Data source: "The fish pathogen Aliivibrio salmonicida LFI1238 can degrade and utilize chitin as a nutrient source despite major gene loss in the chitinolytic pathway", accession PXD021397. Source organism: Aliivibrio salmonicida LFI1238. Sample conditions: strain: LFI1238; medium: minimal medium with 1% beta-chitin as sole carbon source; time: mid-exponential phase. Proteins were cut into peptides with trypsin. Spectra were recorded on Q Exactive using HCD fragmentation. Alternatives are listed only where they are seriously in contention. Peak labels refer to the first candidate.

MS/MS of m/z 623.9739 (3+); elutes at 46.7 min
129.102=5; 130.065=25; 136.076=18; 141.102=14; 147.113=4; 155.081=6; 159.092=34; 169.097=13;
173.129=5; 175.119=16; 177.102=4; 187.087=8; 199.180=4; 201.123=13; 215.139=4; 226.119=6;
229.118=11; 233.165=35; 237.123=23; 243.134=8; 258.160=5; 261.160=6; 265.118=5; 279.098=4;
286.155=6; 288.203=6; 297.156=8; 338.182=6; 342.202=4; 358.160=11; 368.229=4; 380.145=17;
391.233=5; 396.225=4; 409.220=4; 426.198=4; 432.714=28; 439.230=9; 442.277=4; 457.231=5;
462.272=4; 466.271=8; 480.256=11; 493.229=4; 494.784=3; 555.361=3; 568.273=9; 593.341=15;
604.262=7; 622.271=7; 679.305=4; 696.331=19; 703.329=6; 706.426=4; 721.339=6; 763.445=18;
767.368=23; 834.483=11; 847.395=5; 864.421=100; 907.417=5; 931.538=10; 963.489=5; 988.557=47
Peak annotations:
175.119,y1
338.182,y2
439.230,y3
568.273,y4
696.331,y5
767.368,y6
864.421,y7
432.714,y7++
963.489,y8
265.118,b2
380.145,b3
493.229,b4
622.271,b5
721.339,b6
907.417,b7
679.305,y5-NH3
847.395,y7-NH3
604.262,b5-H2O
703.329,b6-H2O
237.123,a2
141.102,internal PA-CO
169.097,internal PA
201.123,internal DL-CO
215.139,internal LE-CO
229.118,internal DL
243.134,internal LE
258.160,internal VW-CO
279.098,internal YD
286.155,internal VW
297.156,internal PAQ
342.202,internal LEV
358.160,internal DLE
396.225,internal VPAQ
426.198,internal PAQE
457.231,internal DLEV
136.076,immonium Y
159.092,immonium W
Possible peptides:
#1 TYDLEVWVPAQETYR - 99%
Modifications: none
Chemical formula: C86H124N20O27
Monoisotopic mass: 1868.8945 Da
Precursor mass error: +2.9 ppm
Explained intensity: 64%
Bond coverage: 13 of 14
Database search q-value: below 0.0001
From protein: Serine--tRNA ligase (serS, B6ENN5)
Protein's organism: Aliivibrio salmonicida
Measured neutral mass: 1868.900 Da
Order not shown by the fragments: T1-Y2
Probable second peptide in the scan: FIGPAGLLAAYR (2+), giving b2 261.160, y3 409.220, y4 480.256, y5 593.341, y6 706.426, y7 763.445, y8 834.483, y9 931.538, y10 988.557